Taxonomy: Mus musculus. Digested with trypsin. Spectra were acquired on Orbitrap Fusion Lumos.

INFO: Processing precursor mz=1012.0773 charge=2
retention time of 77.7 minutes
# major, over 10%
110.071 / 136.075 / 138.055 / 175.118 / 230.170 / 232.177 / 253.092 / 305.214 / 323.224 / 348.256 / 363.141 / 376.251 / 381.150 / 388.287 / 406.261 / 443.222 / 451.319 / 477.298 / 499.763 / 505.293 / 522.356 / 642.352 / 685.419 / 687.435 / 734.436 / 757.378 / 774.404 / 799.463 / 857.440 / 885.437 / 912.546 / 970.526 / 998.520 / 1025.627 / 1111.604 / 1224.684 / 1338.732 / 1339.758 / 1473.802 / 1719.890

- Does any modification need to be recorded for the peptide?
  Yes. Modification list: a TMTpro tag on the N-terminus and a TMTpro tag on K12.

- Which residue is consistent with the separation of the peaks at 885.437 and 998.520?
  The interval measures 113.083 and matches leucine or isoleucine (L/I), residue mass 113.084.

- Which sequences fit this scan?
  [TMTpro]-AEHDQLLLNYAK[TMTpro] - firm, 99%

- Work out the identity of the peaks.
  110.071 (imm H), 136.075 (imm Y), 253.092 (HD internal), 305.214 (intact tag), 348.256 (a1), 376.251 (b1), 381.150 (HDQ internal), 451.319 (y1), 477.298 (a2), 499.763 (b6++), 505.293 (b2), 522.356 (y2), 642.352 (b3), 685.419 (y3), 757.378 (b4), 799.463 (y4), 857.440 (a5), 885.437 (b5), 912.546 (y5), 970.526 (a6), 998.520 (b6), 1025.627 (y6), 1111.604 (b7), 1224.684 (b8), 1338.732 (b9)